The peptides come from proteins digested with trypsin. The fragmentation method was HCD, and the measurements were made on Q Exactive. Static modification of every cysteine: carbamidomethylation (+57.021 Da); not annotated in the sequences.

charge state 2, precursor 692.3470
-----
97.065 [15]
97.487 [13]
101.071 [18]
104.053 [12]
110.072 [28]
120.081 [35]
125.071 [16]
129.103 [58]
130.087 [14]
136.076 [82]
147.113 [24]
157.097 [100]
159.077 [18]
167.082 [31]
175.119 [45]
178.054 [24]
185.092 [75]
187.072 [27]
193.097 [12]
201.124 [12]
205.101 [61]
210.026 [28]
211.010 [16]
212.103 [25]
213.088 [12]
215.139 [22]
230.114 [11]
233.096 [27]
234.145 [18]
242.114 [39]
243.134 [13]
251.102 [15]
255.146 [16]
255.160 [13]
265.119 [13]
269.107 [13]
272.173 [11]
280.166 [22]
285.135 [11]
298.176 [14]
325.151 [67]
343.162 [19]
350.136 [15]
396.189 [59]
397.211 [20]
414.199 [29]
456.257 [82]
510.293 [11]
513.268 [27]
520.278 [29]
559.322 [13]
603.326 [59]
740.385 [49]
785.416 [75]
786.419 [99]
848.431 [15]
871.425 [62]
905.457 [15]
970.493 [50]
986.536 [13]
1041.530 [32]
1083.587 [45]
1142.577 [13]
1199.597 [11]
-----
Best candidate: [Acetyl]-AAGTAVMHFPSPR
Confidence: 0.99
Precursor error: +2.1 ppm | Matched intensity: 52% | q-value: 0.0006 | Residues the ladder does not order: A1-A2, P10-S11
Annotated peaks: 104.05 [imm M], 110.07 [imm H], 120.08 [imm F], 157.10 [a2], 159.08 [int. GT], 167.08 [b2-H2O], 175.12 [y1], 185.09 [b2], 212.10 [int. AGT-H2O], 230.11 [int. AGT], 242.11 [b3], 255.15 [y2-NH3], 269.11 [int. MH], 272.17 [y2], 285.14 [int. HF], 325.15 [b4-H2O], 343.16 [b4], 396.19 [b5-H2O], 414.20 [b5], 456.26 [y4], 513.27 [b6], 603.33 [y5], 740.39 [y6], 871.43 [y7], 970.49 [y8], 1041.53 [y9], 1142.58 [y10], 1199.60 [y11]